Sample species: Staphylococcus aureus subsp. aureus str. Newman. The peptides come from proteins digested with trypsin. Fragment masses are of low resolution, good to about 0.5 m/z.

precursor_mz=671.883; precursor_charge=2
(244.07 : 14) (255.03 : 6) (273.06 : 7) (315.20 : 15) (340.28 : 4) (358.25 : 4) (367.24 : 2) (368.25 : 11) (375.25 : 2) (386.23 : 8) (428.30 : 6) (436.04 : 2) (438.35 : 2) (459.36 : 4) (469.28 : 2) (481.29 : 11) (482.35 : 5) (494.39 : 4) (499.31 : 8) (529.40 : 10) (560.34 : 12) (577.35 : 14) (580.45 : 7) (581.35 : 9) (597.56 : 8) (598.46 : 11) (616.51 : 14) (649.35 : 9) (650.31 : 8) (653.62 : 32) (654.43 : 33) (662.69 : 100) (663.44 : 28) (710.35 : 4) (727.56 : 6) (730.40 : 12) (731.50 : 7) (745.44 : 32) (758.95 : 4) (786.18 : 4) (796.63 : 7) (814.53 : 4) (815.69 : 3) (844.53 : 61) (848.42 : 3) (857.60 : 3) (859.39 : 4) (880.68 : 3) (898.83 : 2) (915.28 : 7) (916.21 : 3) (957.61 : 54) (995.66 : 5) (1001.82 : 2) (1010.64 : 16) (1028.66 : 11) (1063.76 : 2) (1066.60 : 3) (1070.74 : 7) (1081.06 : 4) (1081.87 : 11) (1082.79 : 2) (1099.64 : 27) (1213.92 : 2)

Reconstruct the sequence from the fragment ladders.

Precursor m/z 671.883, charge 2+, neutral mass 1341.751 Da.

y-ion ladder, read starting at the C-terminus, from H2O plus a proton (19.018):
y2 244.07: +225.05 = perhaps K/Q + P (order unknown)
y3 315.20: +71.13 = A
y4 428.30: +113.10 = L/I
y5 529.40: +101.10 = T
y6 616.51: +87.11 = S
y7 745.44: +128.93 = E
y8 844.53: +99.09 = V
y9 957.61: +113.08 = L/I
y10 1070.74: +113.13 = L/I
From the end of the y ladder to the whole peptide (MH+): 272.02 = an unassigned stretch

From a start of one proton (1.007), the b ions read from the N-terminal end:
b ion 273.06: +272.05 = an unassigned stretch
b ion 386.23: +113.17 = L/I
b ion 499.31: +113.08 = L/I
b ion 598.46: +99.15 = V
b ion 814.53: +216.07 = perhaps D + T, or E + S (order unknown)
b ion 1028.66: +214.13 = perhaps D + V, or L/I + T (order unknown)
b ion 1099.64: +70.98 = A
Mass difference, last b ion to MH+ minus H2O: 225.11 = perhaps K/Q + P (order unknown)

So far the sequence reads [gap 272.05]LLVESTLA[gap 225.05], with masses in place of the unread parts. Leu and Ile weigh the same, so both are written L.

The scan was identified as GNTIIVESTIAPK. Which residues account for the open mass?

GNT accounts for the 272.05 gap (calc. 272.112).
PK accounts for the 225.05 gap (calc. 225.148).
The peptide's calculated mass is 1341.750 Da.

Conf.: 99%
Marked peaks: y2+ at 244.07, b3+ at 273.06, y3+ at 315.20, a4+ at 358.25, b4-H2O+ at 368.25, b4+ at 386.23, y4+ at 428.30, b5-H2O+ at 481.29, b5+ at 499.31, y5+ at 529.40, y11-H2O++ at 577.35, b6-H2O+ at 580.45, b6-NH3+ at 581.35, b6+ at 598.46, y6+ at 616.51, parent-H2O++ at 662.69, b7-NH3+ at 710.35, y7+ at 745.44, b8+ at 814.53, y8+ at 844.53, y9+ at 957.61, b10-H2O+ at 1010.64, b10+ at 1028.66, y10+ at 1070.74, b11+ at 1099.64